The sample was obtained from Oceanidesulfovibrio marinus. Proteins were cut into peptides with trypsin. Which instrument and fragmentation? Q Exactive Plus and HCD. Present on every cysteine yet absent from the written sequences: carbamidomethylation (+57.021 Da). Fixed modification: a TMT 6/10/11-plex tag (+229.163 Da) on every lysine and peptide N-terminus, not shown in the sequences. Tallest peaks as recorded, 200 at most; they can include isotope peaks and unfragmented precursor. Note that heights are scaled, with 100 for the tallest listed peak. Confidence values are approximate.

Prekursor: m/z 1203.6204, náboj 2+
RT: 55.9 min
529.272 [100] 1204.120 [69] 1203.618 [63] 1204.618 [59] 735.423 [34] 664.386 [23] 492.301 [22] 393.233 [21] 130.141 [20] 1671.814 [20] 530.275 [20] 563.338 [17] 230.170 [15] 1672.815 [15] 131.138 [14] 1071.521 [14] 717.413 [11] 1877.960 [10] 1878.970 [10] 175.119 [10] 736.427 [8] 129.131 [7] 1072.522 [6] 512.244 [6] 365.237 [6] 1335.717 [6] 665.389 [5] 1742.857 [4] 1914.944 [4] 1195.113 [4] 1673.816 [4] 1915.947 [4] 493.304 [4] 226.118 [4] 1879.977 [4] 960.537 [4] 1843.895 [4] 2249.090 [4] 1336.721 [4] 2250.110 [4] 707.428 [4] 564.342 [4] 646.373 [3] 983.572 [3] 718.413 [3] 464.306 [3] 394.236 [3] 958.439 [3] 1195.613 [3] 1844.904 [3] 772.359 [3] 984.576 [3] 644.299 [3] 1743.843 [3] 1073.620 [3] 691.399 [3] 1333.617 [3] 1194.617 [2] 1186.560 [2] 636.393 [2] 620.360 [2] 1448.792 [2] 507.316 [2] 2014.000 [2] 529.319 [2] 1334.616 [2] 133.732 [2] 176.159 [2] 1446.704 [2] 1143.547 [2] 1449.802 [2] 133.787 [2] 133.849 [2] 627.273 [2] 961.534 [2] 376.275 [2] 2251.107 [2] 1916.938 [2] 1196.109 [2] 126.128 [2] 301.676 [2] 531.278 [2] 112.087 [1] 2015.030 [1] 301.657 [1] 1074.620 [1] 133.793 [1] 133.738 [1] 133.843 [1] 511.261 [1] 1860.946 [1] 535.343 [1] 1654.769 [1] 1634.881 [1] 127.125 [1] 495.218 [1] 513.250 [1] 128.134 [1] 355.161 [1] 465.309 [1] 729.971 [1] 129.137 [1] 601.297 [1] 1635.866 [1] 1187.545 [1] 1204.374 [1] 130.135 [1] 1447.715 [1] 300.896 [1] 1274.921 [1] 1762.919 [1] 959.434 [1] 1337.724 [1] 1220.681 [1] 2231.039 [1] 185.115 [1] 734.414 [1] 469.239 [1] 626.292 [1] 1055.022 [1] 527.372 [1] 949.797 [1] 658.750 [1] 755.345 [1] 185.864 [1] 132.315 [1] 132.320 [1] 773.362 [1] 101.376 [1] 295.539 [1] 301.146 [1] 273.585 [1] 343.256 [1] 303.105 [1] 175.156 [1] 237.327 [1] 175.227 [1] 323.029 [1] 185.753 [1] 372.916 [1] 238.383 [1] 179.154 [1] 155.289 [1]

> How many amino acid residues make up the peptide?
18 amino acid residues.

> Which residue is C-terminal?
Arginine (R)

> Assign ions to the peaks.
y1+ +R 175.119, y4+ +PQE 529.272, y5+ +D 644.299, y6+ +Q 772.359, y7+ +W 958.439, y8+ +L 1071.521, y10+ +FD 1333.617, y11+ +I 1446.704, y13+ +PQ 1671.814, y14+ +A 1742.857, y15+ +T 1843.895, y16+ +A 1914.944, y17+ +V 2014.000, b1+ +Y 393.233, b2+ +V 492.301, b3+ +A 563.338, b4+ +T 664.386, b5+ +A 735.423, b7+ +PQ 960.537, b8+ +I 1073.620, b9+ +F 1220.681, b10+ +D 1335.717, b11+ +L 1448.792, b12+ +W 1634.881, b14+ +QD 1877.960, y4-H2O+ 511.261, y4-NH3+ 512.244, y5-H2O+ 626.292, y5-NH3+ 627.273, b4-H2O+ 646.373, b5-H2O+ 717.413, b14-NH3+ 1860.946, a1+ 365.237, a2+ 464.306, a3+ 535.343, a4+ 636.393, a5+ 707.428, prec-H2O++ 1194.617, prec-NH3++ 1195.113, prec++ 1203.618, int. PQ 226.118, int. PQE 355.161, int. PQIFD 601.297, imm(R-NH3) 112.087, intact tag 230.170, reporter ion 126.128, reporter ion 127.125, reporter ion 128.134, reporter ion 129.131, reporter ion 129.137, reporter ion 130.135, reporter ion 130.141, reporter ion 131.138, b1+ isotope 394.236, a2+ isotope 465.309, b2+ isotope 493.304, y4-NH3+ isotope 513.250, y4+ isotope 530.275, y4+ 2nd isotope 531.278, b3+ isotope 564.342, b4+ isotope 665.389, b5-H2O+ isotope 718.413, b5+ isotope 736.427, y6+ isotope 773.362, b7+ isotope 961.534, y8+ isotope 1072.522, b8+ isotope 1074.620, prec-NH3++ isotope 1195.613, prec-NH3++ 2nd isotope 1196.109, prec++ isotope 1204.120, prec++ 2nd isotope 1204.618, y10+ isotope 1334.616, b10+ isotope 1336.721, b10+ 2nd isotope 1337.724, y11+ isotope 1447.715, b11+ isotope 1449.802, y13+ isotope 1672.815, y13+ 2nd isotope 1673.816, y15+ isotope 1844.904, b14+ isotope 1878.970, b14+ 2nd isotope 1879.977, y16+ isotope 1915.947, y16+ 2nd isotope 1916.938

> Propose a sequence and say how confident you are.
YVATAPQIFDLWQDPQER (high)

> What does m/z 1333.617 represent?
m/z 1333.617 is identified as y10+, representing the last 10 residues (FDLWQDPQER), charge 1+.

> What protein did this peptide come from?
Arylsulfatase (E8L03_07205, A0ABX6NNJ0), residues 453 to 470; the same sequence is also encoded elsewhere (other genes: 1).